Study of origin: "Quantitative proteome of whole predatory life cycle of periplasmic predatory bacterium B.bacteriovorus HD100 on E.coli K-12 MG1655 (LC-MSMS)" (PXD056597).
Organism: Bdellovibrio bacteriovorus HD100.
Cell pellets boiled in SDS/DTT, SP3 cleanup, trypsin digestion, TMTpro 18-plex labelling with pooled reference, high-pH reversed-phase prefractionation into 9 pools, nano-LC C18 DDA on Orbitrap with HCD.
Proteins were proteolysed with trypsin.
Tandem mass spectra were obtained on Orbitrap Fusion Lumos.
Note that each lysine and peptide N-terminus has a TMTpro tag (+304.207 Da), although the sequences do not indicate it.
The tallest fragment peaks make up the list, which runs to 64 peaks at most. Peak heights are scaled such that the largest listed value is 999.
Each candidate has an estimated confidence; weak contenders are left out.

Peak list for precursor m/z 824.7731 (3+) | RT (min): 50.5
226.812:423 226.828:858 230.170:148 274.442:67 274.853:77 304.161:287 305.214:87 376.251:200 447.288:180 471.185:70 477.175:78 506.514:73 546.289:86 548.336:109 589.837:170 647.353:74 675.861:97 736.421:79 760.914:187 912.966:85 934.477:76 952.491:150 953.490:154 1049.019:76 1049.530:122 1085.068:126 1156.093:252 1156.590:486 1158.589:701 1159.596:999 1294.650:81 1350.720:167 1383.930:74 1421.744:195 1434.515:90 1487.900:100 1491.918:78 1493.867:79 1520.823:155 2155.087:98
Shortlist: {"AATTSSEVAGDEAKIEER": "99%"}
Modifications: only the fixed ones; Elemental formula: C91[13C]14H176N24[15N]4O39; Intensity explained: 35%; Bonds covered: 11 of 17; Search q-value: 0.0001; Protein: Putative soluble lytic transglycosylase (mltE, Q6MNV6); Protein positions: 227-244; Residues whose order the peaks leave open: T4-S5, S6-E7, E12-K14, I15-E16, E17-R18
Fragment assignments:
226.812 423 none
226.828 858 none
230.170 148 none
274.442 67 none
274.853 77 none
304.161 287 y2
305.214 87 tag ion
376.251 200 b1
447.288 180 b2
471.185 70 none
477.175 78 none
506.514 73 none
546.289 86 y4
548.336 109 b3
589.837 170 y7++
647.353 74 y8++
675.861 97 y9++
736.421 79 b5
760.914 187 y11++
912.966 85 none
934.477 76 b7-H2O
952.491 150 b7
953.490 154 b7 13C
1049.019 76 none
1049.530 122 none
1085.068 126 b16++
1156.093 252 none
1156.590 486 none
1158.589 701 none
1159.596 999 none
1294.650 81 b11
1350.720 167 y9
1383.930 74 none
1421.744 195 y10
1434.515 90 none
1487.900 100 none
1491.918 78 none
1493.867 79 none
1520.823 155 y11
2155.087 98 none